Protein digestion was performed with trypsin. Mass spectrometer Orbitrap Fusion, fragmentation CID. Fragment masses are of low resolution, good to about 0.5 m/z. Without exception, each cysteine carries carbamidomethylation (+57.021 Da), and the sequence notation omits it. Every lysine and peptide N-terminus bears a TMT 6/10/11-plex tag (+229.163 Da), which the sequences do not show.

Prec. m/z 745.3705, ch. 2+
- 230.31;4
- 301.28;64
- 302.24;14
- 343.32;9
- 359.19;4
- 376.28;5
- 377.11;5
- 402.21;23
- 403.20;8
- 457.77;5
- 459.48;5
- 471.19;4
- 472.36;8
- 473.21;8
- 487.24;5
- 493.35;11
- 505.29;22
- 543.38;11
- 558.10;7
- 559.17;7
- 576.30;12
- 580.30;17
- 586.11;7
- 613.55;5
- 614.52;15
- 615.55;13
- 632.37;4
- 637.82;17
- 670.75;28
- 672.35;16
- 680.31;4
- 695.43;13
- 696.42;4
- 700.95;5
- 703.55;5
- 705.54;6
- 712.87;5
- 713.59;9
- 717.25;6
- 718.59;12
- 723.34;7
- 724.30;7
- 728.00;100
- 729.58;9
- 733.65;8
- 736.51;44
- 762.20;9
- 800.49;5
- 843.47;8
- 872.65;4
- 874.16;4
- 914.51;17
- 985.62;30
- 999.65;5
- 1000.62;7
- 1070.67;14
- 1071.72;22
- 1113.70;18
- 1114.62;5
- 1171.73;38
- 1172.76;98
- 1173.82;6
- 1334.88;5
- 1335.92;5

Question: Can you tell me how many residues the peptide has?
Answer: Number of residues: 13.

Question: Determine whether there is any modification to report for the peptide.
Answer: Nope.

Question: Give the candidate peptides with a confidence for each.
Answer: ISNAIDAAQGDGE
Estimated probability: 99%
Alternative assignments: none in contention

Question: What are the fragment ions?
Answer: 505.29: y5, 576.30: y6 +A, 343.32: b1 +I, 843.47: b6, 914.51: b7 +A, 985.62: b8 +A, 1113.70: b9 +Q, 359.19: y4-H2O, 487.24: y5-H2O, 559.17: y6-NH3, 402.21: a2, 736.51: parent-H2O^2, 1114.62: b9 13C

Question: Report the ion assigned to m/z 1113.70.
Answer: At m/z 1113.70: b9, corresponding to the first 9 residues (ISNAIDAAQ), charge 1+.

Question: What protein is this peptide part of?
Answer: Membrane-bound O-acyltransferase family MBOAT protein (PAPYR_2729, A0ABQ8UVV3), residues 574 to 586.

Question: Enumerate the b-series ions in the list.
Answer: b1, b6, b7, b8 and b9.